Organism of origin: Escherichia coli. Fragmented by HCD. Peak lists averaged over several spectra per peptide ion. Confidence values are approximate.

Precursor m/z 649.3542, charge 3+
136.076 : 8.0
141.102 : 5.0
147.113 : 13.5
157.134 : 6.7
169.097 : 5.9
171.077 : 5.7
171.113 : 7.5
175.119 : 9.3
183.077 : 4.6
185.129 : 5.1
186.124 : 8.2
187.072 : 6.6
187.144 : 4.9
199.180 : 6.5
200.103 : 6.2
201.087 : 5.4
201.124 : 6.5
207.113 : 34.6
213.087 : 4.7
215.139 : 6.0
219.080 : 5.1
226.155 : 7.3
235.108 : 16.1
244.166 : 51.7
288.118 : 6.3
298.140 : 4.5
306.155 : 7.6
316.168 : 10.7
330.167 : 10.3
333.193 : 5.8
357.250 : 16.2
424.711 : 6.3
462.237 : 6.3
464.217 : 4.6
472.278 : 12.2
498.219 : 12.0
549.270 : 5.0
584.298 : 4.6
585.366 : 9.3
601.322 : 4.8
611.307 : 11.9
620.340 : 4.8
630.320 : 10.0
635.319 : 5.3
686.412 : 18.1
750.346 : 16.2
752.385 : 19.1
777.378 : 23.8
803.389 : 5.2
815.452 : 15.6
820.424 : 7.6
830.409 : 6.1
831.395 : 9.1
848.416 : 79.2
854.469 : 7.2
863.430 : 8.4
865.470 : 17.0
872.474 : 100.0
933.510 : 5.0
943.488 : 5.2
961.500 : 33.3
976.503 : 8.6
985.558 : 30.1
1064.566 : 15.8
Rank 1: [Carbamidomethyl]-FKESVEAILGETLDLPK
Chance of being right: 85%
Competing matches: FK[Carbamidomethyl]ESVEAILGETLDLPK (10%)
Modifications: carbamidomethylation on the N-terminus
Calculated mass: 1945.0408 Da
Bond coverage: 14 of 16
Species: Escherichia coli
Stretches of unproven order: F1-K2, V5-E6
Annotation (best match): {"y1": 147.113, "AI-28 internal": 157.134, "LG internal": 171.113, "EA-18 internal": 183.077, "AI internal": 185.129, "GE internal": 187.072, "TL-28 internal": 187.144, "EA internal": 201.087, "TL internal": 215.139, "y2-18": 226.155, "y2": 244.166, "GET internal": 288.118, "b2-17": 316.168, "TLD internal": 330.167, "b2": 333.193, "y3": 357.250, "b7^2+": 424.711, "b3": 462.237, "y4": 472.278, "b4": 549.270, "y5": 585.366, "b5-18": 630.320, "y6": 686.412, "b6": 777.378, "y7": 815.452, "a7": 820.424, "b7-18": 830.409, "b7-17": 831.395, "b7": 848.416, "y8-18": 854.469, "y8": 872.474, "a8": 933.510, "b8-18": 943.488, "b8": 961.500, "y9": 985.558}